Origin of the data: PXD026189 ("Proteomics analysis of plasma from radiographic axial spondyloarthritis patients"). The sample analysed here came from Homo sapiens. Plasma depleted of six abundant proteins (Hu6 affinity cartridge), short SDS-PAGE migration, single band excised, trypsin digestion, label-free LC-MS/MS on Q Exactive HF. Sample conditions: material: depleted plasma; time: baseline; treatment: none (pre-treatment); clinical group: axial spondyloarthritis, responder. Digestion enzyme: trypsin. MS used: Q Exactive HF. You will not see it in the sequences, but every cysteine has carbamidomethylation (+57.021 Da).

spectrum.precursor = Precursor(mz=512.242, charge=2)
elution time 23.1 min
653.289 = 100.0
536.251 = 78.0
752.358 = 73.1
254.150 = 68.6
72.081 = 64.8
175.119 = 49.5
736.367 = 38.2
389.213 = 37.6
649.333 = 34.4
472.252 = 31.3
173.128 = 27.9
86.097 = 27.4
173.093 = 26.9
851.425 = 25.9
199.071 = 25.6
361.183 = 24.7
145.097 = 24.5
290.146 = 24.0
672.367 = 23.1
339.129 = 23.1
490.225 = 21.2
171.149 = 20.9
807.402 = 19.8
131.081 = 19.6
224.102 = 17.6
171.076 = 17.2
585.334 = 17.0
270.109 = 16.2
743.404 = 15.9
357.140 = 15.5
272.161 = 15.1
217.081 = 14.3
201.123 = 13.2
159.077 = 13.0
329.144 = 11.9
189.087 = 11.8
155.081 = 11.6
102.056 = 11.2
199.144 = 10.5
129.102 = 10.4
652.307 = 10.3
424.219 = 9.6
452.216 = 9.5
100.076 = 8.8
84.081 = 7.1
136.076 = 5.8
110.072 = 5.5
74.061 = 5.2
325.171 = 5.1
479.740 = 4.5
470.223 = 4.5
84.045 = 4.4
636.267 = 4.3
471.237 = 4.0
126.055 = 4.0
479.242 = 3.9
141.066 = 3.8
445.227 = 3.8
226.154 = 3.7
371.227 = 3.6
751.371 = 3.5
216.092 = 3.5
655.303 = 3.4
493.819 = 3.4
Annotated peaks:
* 72.081 = V immonium
* 84.045 = E-H2O immonium
* 86.097 = L/I immonium
* 102.056 = a1
* 175.119 = y1
* 189.087 = a2
* 199.071 = b2-H2O
* 217.081 = b2
* 254.150 = int. ASL-H2O
* 270.109 = b3-H2O
* 272.161 = int. ASL
* 290.146 = y2
* 325.171 = y5++
* 357.140 = b4-H2O
* 389.213 = y3
* 470.223 = b5-H2O
* 472.252 = y4-CH4SO
* 536.251 = y4
* 585.334 = y5-CH4SO
* 649.333 = y5
* 672.367 = y6-CH4SO
* 736.367 = y6
* 743.404 = y7-CH4SO
* 807.402 = y7
Ranked matches:
  ESASLM(+15.99)VDR | very strong
Modified residues: oxidation on M6
Formula: C40H70N12O17S
Share of listed intensity explained: 52%
Species: Homo sapiens
Order taken from the database: E1-S2